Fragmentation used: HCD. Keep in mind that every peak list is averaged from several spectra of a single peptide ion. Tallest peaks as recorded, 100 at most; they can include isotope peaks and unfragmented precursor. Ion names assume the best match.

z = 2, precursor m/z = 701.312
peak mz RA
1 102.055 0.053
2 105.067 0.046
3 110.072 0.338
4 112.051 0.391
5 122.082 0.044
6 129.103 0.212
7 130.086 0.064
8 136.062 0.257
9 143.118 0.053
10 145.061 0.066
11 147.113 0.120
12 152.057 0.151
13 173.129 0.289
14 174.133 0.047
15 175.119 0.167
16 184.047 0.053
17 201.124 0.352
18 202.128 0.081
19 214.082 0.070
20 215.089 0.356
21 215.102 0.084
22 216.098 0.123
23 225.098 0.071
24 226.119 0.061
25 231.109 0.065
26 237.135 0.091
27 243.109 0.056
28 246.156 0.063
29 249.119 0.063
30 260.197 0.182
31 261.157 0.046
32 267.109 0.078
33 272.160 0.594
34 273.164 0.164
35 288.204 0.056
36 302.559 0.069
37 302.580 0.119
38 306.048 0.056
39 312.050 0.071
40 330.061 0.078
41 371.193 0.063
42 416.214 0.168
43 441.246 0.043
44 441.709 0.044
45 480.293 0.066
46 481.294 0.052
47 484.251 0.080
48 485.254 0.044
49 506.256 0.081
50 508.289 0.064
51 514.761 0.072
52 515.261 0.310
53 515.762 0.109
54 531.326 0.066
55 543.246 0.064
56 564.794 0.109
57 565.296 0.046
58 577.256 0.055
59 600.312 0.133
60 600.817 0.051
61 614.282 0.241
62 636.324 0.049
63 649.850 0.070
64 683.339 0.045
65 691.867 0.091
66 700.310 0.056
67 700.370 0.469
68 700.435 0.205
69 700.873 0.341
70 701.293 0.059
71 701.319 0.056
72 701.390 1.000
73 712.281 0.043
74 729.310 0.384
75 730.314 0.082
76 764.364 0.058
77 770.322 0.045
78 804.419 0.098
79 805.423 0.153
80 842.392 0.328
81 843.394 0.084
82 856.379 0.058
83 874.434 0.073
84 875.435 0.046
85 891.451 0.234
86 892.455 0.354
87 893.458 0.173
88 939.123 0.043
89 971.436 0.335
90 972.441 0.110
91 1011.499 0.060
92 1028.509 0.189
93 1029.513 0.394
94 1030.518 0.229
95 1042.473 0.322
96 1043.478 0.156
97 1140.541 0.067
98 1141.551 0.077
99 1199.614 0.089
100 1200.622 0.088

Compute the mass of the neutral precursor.
1400.609 Da, found by subtracting 1.00728 from the m/z and multiplying the difference by 2.

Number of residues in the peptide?
13 residues long.

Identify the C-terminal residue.
Arginine, written R.

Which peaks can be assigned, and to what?
729.310 y6 | 110.072 H immonium | 971.436 y8 | 842.392 y7 | 1042.473 y9 | 614.282 y5 | 175.119 y1 | 1043.478 y9 isotope | 972.441 y8 isotope | 843.394 y7 isotope | 730.314 y6 isotope | 214.082 b3-H2O | 145.061 b2 | 543.246 y4 | 246.156 y2 | 701.319 precursor++ | 577.256 y10-NH3++ | 102.055 E immonium | 712.281 y6-NH3

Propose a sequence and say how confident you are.
* GSSQAEIDAC[Carbamidomethyl]HAR, very strong

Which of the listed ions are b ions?
b2.

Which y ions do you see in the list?
y1, y2, y4, y5, y6, y7, y8 and y9.

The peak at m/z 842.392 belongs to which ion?
m/z 842.392 is labelled y7, which refers to the last 7 residues (IDACHAR), charge 1+.